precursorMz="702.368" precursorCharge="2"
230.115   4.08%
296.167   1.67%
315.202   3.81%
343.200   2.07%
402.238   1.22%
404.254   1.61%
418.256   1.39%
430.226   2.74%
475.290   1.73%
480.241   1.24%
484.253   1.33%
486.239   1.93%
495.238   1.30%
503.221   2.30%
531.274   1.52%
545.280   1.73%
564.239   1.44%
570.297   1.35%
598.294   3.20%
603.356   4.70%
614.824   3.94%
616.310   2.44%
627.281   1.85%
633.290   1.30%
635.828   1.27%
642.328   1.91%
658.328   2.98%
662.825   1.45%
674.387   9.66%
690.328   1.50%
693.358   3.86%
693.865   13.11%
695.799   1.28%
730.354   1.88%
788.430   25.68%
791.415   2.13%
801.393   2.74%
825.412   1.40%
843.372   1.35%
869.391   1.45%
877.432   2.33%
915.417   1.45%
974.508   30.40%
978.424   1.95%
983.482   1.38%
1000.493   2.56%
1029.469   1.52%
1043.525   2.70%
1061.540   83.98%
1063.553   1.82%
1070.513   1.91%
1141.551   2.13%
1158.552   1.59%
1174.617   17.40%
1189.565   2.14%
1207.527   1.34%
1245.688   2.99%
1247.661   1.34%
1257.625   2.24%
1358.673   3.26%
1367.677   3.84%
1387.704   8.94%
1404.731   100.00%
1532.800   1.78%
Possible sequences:
  TGAISWNAQASAVK - 0.99
Modified residues: none
Chemical formula: C61H98N18O20
Calculated mass: 1402.7205 Da
Share of listed intensity explained: 57%
Backbone bonds with an ion: 10 of 13
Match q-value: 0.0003
Residues whose order the peaks leave open: T1-A3, S11-A12
Fragment matches: {"230.115": "b3", "315.202": "a4", "343.200": "b4", "402.238": "a5", "404.254": "y4", "430.226": "b5", "475.290": "y5", "531.274": "y10++", "598.294": "b6-H2O", "603.356": "y6", "614.824": "y12-NH3++", "616.310": "b6", "674.387": "y7", "693.358": "p-H2O++", "693.865": "p-NH3++", "730.354": "b7", "788.430": "y8", "801.393": "b8", "974.508": "y9", "1000.493": "b10", "1043.525": "y10-H2O", "1061.540": "y10", "1158.552": "b12", "1174.617": "y11", "1257.625": "b13"}

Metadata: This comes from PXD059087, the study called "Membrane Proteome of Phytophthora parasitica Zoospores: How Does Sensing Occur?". Species sampled: Phytophthora nicotianae. Cleavage enzyme: trypsin. Source instrument: timsTOF Pro.